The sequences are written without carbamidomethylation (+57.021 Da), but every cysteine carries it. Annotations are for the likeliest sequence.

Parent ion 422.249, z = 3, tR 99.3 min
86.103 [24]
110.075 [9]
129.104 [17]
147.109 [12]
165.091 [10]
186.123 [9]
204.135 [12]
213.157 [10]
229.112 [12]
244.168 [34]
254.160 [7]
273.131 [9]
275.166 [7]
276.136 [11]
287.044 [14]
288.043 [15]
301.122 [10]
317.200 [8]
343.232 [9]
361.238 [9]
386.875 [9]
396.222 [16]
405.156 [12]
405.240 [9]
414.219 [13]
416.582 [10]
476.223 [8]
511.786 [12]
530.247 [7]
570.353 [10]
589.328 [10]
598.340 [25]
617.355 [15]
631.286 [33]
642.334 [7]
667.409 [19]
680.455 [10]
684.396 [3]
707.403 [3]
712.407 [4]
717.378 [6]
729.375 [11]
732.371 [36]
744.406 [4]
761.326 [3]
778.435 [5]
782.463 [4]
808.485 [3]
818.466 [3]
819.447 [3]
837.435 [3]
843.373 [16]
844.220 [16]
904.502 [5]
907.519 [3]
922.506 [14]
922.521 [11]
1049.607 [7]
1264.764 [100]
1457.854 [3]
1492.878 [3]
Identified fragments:
mz,ion
244.168,y_2
667.409,y_6
396.222,b_7-NH3^2
922.506,b_8
570.353,y_5
343.232,y_3
1049.607,y_9
778.435,y_7-H2O
904.502,b_8-H2O
Suggested sequence: SKRPEPLNVPK
Match probability: 98%
Also possible: none in contention
Modified residues: none; Elemental formula: C56H97N17O16; Theoretical neutral mass: 1263.7299 Da; Backbone bonds with an ion: 5 of 10; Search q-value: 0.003; Protein match: Proline--tRNA ligase (proS, P56124)

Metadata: Sample details: organism: Helicobacter pylori. The proteins were cleaved with trypsin.